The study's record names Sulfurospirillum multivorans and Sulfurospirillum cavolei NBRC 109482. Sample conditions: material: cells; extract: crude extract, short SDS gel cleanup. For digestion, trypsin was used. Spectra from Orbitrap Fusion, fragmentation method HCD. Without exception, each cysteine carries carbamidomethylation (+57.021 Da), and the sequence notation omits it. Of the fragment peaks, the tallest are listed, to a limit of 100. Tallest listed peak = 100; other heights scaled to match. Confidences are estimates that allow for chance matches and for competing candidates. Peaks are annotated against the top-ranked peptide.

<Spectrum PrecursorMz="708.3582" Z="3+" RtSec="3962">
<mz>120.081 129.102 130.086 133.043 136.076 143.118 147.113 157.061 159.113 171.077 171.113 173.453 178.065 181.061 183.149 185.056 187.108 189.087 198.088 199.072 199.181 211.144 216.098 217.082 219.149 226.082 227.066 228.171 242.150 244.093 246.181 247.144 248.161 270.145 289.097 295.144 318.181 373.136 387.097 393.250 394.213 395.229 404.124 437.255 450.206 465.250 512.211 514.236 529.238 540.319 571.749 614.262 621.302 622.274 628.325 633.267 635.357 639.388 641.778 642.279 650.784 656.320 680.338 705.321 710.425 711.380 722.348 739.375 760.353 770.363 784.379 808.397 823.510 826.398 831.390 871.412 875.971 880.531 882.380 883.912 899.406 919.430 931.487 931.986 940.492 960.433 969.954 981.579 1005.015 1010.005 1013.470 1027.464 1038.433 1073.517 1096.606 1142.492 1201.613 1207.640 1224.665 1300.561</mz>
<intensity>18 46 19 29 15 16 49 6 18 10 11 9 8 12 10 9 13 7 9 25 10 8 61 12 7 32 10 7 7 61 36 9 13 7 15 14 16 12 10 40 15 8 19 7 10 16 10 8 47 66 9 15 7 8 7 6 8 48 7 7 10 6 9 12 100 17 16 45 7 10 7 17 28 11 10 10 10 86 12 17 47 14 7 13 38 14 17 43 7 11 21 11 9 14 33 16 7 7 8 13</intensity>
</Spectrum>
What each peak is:
147.11	y1
246.18	y2
393.25	y3
540.32	y4
639.39	y5
710.43	y6
823.51	y7
880.53	y8
981.58	y9
1096.61	y10
1224.67	y11
875.97	y15^2
940.49	y16^2
1005.02	y17^2
244.09	b2
373.14	b3
529.24	b4
739.38	b6
899.41	b7
450.21	b7^2
1027.46	b8
514.24	b8^2
1142.49	b9
571.75	b9^2
622.27	b10^2
1300.56	b11
650.78	b11^2
129.10	y1-H2O
130.09	y1-NH3
228.17	y2-H2O
1207.64	y11-NH3
931.49	y16-H2O^2
931.99	y16-NH3^2
226.08	b2-H2O
227.07	b2-NH3
512.21	b4-NH3
722.35	b6-NH3
882.38	b7-NH3
641.78	b11-H2O^2
216.10	a2
711.38	a6
871.41	a7
143.12	GL-CO internal
171.11	GL internal
183.15	PL-CO internal
189.09	DT-CO internal
199.07	DT-H2O internal
211.14	PL internal
217.08	DT internal
219.15	VF-CO internal
242.15	GLA internal
247.14	VF internal
289.10	CQ internal
295.14	FF internal
318.18	AVF internal
394.21	VFF internal
404.12	CQD internal
465.25	AVFF internal
614.26	PLCQD internal
120.08	imm F
133.04	imm C(cam)
642.28	b11-H2O^2 M+1
Shortlist:
- NEERPLCQDTGLAVFFVK [99%]
Modified residues: only the fixed ones
Precursor error: +0.5 ppm
Explained intensity: 78%
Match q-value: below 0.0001
From protein: Fumarate hydratase class I / tartrate dehydratase, alpha subunit (SMUL_1680, A0AA86ANP5)
Location: 60-77
Organism: Sulfurospirillum multivorans